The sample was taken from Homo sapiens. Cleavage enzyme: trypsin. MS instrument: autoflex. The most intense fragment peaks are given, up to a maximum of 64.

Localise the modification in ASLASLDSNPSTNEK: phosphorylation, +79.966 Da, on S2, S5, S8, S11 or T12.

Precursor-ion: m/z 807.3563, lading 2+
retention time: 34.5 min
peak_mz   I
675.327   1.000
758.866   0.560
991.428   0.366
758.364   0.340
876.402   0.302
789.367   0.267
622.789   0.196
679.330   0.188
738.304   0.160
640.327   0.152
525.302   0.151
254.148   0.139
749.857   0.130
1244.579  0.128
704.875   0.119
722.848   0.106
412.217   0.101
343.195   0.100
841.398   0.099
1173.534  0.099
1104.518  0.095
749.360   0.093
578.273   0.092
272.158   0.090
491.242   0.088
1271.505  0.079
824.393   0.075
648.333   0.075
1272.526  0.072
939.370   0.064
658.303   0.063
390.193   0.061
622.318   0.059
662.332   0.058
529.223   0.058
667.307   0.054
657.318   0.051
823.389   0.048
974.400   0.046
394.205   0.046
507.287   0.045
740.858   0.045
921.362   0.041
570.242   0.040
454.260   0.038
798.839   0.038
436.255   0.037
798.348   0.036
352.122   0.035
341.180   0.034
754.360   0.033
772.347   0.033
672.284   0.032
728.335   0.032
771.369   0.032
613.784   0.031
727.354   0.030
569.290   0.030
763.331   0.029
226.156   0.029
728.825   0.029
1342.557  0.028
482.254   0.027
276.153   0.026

Take b(3) at 272.158, b(4) at 343.195 and y(11) at 1271.505: this evidence fits S5 and not S2. The modification must be on S5, not on S8, to fit b(7) at 738.304, y(8) at 876.402 and y(9) at 991.428. y(6) at 675.327, y(8) at 876.402 and y(9) at 991.428 can be explained by S5 but not by S11. The modification is located at S5, i.e. ASLAS[Phospho]LDSNPSTNEK.

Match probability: 0.99
Explained peaks: y(6) (675.327); p-H3PO4^2+i (758.866); y(9) (991.428); p-H3PO4^2 (758.364); y(8) (876.402); y(7) (789.367); y(12)-H3PO4^2 (622.789); y(13)-H3PO4^2 (679.330); b(7) (738.304); b(7)-H3PO4 (640.327); b(6)-H3PO4 (525.302); b(3)-H2O (254.148); y(12)-H3PO4 (1244.579); y(14)-H3PO4^2 (722.848); b(5)-H3PO4 (412.217); b(4) (343.195); b(9)-H3PO4 (841.398); y(11)-H3PO4 (1173.534); y(10) (1104.518); y(5) (578.273); b(3) (272.158); y(4) (491.242); y(11) (1271.505); b(9) (939.370); y(6)-NH3 (658.303); y(3) (390.193); int PSTNE (529.223); y(6)-H2O (657.318); y(9)-NH3 (974.400); b(9)-H2O (921.362); p-NH3^2 (798.839); p-H2O^2 (798.348); int LAS[Phospho] (352.122); y(7)-NH3 (772.347); b(8)-H3PO4 (727.354); y(12) (1342.557); y(2) (276.153)